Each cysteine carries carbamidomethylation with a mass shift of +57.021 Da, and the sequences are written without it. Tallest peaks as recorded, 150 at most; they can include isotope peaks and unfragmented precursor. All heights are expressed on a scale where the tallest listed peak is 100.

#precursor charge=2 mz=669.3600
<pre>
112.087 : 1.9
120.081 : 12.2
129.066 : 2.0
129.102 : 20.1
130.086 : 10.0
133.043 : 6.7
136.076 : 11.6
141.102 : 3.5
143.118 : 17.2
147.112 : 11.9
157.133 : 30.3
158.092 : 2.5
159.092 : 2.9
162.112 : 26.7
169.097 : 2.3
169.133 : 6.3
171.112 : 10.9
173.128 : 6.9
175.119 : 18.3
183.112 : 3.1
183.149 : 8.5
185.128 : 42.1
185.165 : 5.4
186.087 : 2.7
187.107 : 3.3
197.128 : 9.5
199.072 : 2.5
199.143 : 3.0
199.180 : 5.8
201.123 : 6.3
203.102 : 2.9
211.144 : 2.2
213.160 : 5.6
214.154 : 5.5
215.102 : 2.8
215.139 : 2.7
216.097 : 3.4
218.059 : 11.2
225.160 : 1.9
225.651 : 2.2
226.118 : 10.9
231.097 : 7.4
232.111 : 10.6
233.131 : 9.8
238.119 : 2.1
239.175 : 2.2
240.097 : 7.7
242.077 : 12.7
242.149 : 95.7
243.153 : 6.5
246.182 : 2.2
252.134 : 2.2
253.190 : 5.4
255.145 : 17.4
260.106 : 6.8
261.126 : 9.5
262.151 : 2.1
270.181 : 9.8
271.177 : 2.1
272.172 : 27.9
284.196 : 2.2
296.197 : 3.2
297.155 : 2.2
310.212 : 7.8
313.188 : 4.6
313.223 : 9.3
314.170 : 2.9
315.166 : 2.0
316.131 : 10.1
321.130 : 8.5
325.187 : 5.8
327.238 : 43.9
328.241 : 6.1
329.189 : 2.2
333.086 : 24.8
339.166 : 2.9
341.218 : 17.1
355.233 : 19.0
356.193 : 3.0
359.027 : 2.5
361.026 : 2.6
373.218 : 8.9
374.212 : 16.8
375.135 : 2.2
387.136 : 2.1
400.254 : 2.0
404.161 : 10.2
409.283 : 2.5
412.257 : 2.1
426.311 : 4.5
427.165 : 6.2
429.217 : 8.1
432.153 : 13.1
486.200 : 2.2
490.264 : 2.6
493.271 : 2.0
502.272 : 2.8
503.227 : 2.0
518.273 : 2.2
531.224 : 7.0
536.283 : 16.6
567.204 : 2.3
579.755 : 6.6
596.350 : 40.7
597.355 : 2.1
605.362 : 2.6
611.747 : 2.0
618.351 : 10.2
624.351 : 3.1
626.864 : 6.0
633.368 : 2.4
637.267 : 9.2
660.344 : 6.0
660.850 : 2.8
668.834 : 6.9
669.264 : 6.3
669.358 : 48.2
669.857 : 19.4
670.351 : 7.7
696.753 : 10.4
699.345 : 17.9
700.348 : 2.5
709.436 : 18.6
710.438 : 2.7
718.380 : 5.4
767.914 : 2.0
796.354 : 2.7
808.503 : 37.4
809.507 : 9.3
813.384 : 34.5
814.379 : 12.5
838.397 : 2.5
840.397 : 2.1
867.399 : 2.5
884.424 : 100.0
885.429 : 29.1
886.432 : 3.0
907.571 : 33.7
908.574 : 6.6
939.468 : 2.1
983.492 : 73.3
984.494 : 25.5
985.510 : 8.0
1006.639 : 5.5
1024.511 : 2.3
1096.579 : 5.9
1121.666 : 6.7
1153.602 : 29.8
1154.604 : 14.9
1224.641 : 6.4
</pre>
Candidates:
#1 LAGLVANYYTPR (90%)
Elemental formula: C62H96N16O17 | Calculated mass: 1336.7139 Da | Protein match: Alpha-N-acetylglucosaminidase (NAGLU, P54802) | Position in protein: 663-674 | Precursor neutral mass: 1336.705 Da | Stretches of unproven order: none
Peak assignments:
175.12: y1
272.17: y2
373.22: y3
536.28: y4
699.35: y5
813.38: y6
884.42: y7
983.49: y8
1096.58: y9
1153.60: y10
1224.64: y11
185.13: b2
242.15: b3
355.23: b4
158.09: y1-NH3
255.15: y2-NH3
356.19: y3-NH3
518.27: y4-H2O
796.35: y6-NH3
867.40: y7-NH3
157.13: a2
214.15: a3
327.24: a4
129.07: int AG
143.12: int GL-CO
171.11: int GL
185.17: int LV-CO
186.09: int AN
213.16: int LV
270.18: int GLV
284.20: int LVA
341.22: int AGLV
112.09: imm R-NH3
136.08: imm Y
243.15: b3 iso1
328.24: a4 iso1
700.35: y5 iso1
885.43: y7 iso1
886.43: y7 iso2
984.49: y8 iso1
1154.60: y10 iso1

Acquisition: Biological source: Homo sapiens. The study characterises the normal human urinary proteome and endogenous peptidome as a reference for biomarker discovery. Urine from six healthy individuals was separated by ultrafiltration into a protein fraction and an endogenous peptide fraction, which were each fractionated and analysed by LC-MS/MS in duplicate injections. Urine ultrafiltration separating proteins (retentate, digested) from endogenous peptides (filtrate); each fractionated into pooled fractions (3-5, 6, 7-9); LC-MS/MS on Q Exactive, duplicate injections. Experimental condition: material: urine; clinical group: healthy; extract: protein fraction (ultrafiltration retentate, digested); fraction: fraction 3-5; method: LC-MS/MS, Q Exactive. Which fragmentation method? HCD.